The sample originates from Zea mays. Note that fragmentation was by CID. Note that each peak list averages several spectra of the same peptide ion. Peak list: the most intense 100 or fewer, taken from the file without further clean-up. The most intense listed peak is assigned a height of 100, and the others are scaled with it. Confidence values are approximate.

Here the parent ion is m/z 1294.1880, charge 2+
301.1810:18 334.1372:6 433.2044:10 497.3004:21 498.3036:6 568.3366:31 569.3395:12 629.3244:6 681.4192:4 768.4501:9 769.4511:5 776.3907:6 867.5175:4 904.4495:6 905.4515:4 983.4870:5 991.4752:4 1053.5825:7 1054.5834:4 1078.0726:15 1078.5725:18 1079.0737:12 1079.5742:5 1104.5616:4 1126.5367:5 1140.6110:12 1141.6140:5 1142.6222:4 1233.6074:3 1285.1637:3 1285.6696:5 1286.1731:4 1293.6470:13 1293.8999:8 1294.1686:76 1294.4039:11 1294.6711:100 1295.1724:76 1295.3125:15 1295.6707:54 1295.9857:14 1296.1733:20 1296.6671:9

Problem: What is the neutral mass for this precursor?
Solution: Using (m/z − 1.00728) × 2, the mass is 2586.361 Da.

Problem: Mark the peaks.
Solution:
  301.18 y3 +PGK
  497.30 y5 +PV
  568.34 y6 +A
  681.42 y7 +I
  768.45 y8 +S
  867.52 y9 +V
  1053.58 y11 +GE
  1140.61 y12 +S
  1078.07 y21(2+)
  334.14 b3 +TTM
  433.20 b4 +V
  629.32 b6 +PV
  776.39 b7 +F
  904.45 b8 +Q
  991.48 b9 +S
  1104.56 b10 +L
  1233.61 b11 +E
  1285.16 parent-H2O(2+)
  1294.17 parent(2+)
  498.30 y5 iso1
  569.34 y6 iso1
  769.45 y8 iso1
  905.45 b8 iso1
  1054.58 y11 iso1
  1078.57 y21(2+) iso1
  1079.07 y21(2+) iso2
  1079.57 y21(2+) iso3
  1141.61 y12 iso1
  1142.62 y12 iso2
  1285.67 parent-H2O(2+) iso1
  1286.17 parent-H2O(2+) iso2
  1294.67 parent(2+) iso1
  1295.17 parent(2+) iso2
  1295.67 parent(2+) iso3

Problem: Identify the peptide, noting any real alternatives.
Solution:
1. TTMVPVFQSLETISGEVSIAPVPGK [near certain]

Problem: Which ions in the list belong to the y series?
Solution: y3, y5, y6, y7, y8, y9, y11, y12 and y21.

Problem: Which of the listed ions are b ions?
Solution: b3, b4, b6, b7, b8, b9, b10 and b11.